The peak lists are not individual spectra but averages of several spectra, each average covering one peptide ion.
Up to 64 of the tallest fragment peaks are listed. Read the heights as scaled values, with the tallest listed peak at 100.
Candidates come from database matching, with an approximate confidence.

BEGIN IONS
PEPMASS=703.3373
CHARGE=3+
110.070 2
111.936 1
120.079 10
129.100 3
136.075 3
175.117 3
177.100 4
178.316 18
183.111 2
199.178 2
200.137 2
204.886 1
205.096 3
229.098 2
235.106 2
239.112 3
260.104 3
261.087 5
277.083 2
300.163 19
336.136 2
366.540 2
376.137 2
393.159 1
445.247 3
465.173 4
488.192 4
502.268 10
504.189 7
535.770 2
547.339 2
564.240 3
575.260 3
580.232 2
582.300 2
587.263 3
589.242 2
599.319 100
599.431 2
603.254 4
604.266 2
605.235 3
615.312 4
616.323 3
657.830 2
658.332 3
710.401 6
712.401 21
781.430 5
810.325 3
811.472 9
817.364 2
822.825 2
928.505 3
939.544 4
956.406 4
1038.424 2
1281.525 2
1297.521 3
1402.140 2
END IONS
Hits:
#1 GFMEVETPM(ox)MQVIPGGAAAR (0.85)
#2 GFMEVETPMM(ox)QVIPGGAAAR (0.15)
Mods: oxidation on M9
Calculated monoisotopic mass: 2106.9901 Da
Cleavages seen: 12 of 19
Protein's organism: Escherichia coli
Order not shown by the fragments: G1-F2, E6-T7, P8-M9, M10-Q11, G16-A19
Labelled peaks, assuming the first: 599.319 [y(7)]; 712.401 [y(8)]; 300.163 [y(7)^2]; 502.268 [y(6)]; 120.079 [imm F]; 811.472 [y(9)]; 504.189 [int PM(ox)MQ]; 261.087 [int ME]; 177.100 [a(2)]; 603.254 [int PM(ox)MQV]; 465.173 [b(4)]; 175.117 [y(1)]; 445.247 [y(5)]; 205.096 [b(2)]; 260.104 [int MQ]; 564.240 [b(5)]; 1297.521 [b(11)]; 658.332 [y(13)^2 iso1]; 376.137 [int PM(ox)M]; 604.266 [int PM(ox)MQV iso1]; 1038.424 [b(9)]; 336.136 [b(3)]; 582.300 [y(7)-NH3]; 657.830 [y(13)^2]

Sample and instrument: The origin of the sample is Escherichia coli. Frag. method: HCD.